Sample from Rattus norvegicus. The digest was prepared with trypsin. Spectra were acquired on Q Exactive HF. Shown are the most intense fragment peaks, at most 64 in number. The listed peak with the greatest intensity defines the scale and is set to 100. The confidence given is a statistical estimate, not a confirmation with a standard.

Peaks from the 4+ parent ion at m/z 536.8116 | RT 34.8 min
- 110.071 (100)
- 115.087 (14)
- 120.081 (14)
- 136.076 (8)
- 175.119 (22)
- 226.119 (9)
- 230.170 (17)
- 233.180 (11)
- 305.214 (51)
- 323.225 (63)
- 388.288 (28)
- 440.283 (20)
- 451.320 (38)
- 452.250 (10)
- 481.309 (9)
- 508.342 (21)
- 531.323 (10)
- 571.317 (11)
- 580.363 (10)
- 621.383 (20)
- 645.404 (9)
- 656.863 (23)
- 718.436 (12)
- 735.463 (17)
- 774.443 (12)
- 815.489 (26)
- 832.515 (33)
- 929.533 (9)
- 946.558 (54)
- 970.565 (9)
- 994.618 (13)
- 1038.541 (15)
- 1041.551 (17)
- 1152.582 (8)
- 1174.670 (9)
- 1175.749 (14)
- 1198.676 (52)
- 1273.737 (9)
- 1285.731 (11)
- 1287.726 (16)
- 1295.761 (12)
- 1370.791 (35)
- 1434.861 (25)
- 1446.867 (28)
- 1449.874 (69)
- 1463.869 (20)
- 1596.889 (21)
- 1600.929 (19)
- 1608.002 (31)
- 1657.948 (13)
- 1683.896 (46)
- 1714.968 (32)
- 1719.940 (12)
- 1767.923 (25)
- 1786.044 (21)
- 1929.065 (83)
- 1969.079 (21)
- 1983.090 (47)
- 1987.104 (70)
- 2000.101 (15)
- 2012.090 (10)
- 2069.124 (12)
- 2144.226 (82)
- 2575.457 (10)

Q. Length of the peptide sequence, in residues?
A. 16 amino acid residues.

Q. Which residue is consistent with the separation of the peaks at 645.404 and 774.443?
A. The match is glutamate (E): gap 129.039, residue mass 129.043.

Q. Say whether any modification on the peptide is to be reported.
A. Yes, it has a TMTpro tag on the N-terminus.

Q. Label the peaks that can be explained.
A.
y1+ +R 175.12
y6+ 735.46
y7+ +P 832.52
y8+ +N 946.56
y10+ +LD 1174.67
y11+ +V 1273.74
y12+ +P 1370.79
y14+ +PE 1596.89
b3+ +[TMTpro]-SRP 645.40
b4+ +E 774.44
b6+ +PV 970.57
b8+ +LD 1198.68
b9++ +N 656.86
y5-NH3+ 621.38
y6-NH3+ 718.44
y7-NH3+ 815.49
y8-NH3+ 929.53
b2-NH3+ 531.32
prec+ 2144.23
whole tag 305.21

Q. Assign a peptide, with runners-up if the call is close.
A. [TMTpro]-SRPEPVLDNPPPRPIR
Confidence: high

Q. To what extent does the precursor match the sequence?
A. Error in ppm: -0.6 (calculated m/z 536.8119).